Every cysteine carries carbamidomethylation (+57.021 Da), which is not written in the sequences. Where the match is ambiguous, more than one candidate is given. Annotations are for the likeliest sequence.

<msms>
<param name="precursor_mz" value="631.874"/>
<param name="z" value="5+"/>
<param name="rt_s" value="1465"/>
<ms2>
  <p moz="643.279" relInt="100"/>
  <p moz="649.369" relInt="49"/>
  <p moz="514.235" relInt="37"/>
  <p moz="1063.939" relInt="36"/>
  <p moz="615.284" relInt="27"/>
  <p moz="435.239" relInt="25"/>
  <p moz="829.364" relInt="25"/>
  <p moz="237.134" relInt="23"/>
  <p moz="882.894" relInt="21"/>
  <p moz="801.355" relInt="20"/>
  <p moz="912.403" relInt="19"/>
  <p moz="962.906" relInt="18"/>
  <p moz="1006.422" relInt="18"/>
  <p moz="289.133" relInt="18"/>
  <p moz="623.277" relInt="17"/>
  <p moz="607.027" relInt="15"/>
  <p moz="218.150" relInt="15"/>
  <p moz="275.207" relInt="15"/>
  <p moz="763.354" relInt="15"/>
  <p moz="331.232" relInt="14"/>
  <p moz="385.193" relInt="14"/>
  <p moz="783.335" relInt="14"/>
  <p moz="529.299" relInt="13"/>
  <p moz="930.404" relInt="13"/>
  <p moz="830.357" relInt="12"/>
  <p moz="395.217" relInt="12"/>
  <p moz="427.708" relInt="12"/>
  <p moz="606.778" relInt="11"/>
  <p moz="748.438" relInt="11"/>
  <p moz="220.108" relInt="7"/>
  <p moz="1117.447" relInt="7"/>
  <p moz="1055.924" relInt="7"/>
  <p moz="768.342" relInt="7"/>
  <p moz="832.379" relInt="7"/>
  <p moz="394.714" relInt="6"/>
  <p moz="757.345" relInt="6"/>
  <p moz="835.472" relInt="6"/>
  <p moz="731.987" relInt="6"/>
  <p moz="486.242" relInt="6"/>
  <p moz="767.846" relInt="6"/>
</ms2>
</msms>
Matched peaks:
- y2 +KK, 275.207
- y3 +C, 435.239
- y5 +TI, 649.369
- y6 +V, 748.438
- y7 +S, 835.472
- y12(2+), 767.846
- y13(2+) +E, 832.379
- y14(2+) +T, 882.894
- y15(2+) +C, 962.906
- y16(2+) +S, 1006.422
- y17(2+) +D, 1063.939
- b3 +RNN, 385.193
- b4 +E, 514.235
- b5 +E, 643.279
- b6 +W, 829.364
- b7 +T, 930.404
- b7-18, 912.403
- a4, 486.242
- a5, 615.284
- CK internal, 289.133
- y12(2+) 13C, 768.342
Rank 1: RNNEEWTVDSCTECHCQNSVTICKK
ID confidence: almost certain
Modified residues: only the fixed ones
Elemental formula: C125H199N41O47S4
Calculated mass: 3154.3325 Da
Cleavages seen: 16 of 24
Protein: Thrombospondin-1 (THBS1, P07996)
Observed mass: 3154.334 Da
Stretches of unproven order: R1-N3, C14-N18, T21-I22

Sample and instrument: Organism: Homo sapiens. Recorded for this sample: clinical group: rheumatoid arthritis; material: CD8+ T cells; method: LC-MS/MS Q Exactive. Spectra were acquired by HCD fragmentation.